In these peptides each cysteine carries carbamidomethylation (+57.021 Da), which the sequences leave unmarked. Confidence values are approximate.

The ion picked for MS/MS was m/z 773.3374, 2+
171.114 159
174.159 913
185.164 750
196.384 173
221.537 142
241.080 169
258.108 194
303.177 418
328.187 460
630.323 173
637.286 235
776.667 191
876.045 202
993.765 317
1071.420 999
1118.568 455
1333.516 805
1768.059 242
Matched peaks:
- 303.177: y2 +QR
- 1071.420: y9
- 1333.516: y11 +DF
- 328.187: b3 +VID
- 185.164: a2
Best match: VIDFGSSCFDDQR
Assignment confidence: 0.90
Modified residues: only the fixed ones
Precursor mass error: +2.4 ppm
Bond coverage: 4 of 12
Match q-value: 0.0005
Organism: Caenorhabditis elegans

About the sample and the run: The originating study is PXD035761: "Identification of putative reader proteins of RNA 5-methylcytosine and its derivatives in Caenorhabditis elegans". The sample material stems from Caenorhabditis elegans. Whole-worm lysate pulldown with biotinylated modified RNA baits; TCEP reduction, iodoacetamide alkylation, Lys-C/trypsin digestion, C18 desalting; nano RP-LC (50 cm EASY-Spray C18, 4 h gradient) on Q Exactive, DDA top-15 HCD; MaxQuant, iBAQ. Conditions of this sample: material: whole worm lysate, RNA bait pulldown; time: gravid adult; medium: NGM plates with E. coli HB101. Cleavage enzyme: trypsin. For these measurements the instrument was Q Exactive. Multiply charged fragments may be listed at their singly charged m/z, since the data were charge-deconvoluted.